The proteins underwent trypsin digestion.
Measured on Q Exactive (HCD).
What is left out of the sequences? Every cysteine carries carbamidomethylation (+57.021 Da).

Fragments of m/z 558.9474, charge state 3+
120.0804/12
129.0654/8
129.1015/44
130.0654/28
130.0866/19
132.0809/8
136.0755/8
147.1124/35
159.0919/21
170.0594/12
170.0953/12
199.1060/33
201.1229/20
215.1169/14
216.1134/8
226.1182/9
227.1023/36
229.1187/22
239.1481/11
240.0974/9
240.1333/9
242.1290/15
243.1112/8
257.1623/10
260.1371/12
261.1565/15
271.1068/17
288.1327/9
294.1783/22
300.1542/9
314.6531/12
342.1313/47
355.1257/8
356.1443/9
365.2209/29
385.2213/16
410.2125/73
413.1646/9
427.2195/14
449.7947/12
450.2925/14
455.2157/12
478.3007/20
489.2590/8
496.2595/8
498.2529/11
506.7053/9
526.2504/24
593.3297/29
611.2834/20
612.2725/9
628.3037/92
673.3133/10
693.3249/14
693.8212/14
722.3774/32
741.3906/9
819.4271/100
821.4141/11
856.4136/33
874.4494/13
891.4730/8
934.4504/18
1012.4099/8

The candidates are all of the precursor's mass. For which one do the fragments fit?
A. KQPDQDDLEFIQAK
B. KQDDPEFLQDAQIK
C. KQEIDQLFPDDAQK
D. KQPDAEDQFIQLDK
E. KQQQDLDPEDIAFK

E

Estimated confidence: 99%
Peaks accounted for:
* 819.4271 = y7
* 628.3037 = b5
* 410.2125 = y7^2
* 342.1313 = int DPE
* 129.1015 = y1-18
* 227.1023 = int PE
* 147.1124 = y1
* 856.4136 = b7
* 199.1060 = int PE-28
* 722.3774 = y6
* 365.2209 = y3
* 593.3297 = y5
* 526.2504 = int PEDIA
* 294.1783 = y2
* 229.1187 = int DL
* 611.2834 = b5-17
* 478.3007 = y4
* 201.1229 = int DL-28
* 130.0866 = y1-17
* 934.4504 = y8
* 385.2213 = b3
* 455.2157 = int LDPE
* 314.6531 = b5^2
* 120.0804 = b2-18^2
* 239.1481 = b2-18
* 257.1623 = b2
* 673.3133 = int PEDIAF
* 741.3906 = b6
* 300.1542 = int DIA
* 240.1333 = b2-17
* 496.2595 = b4-17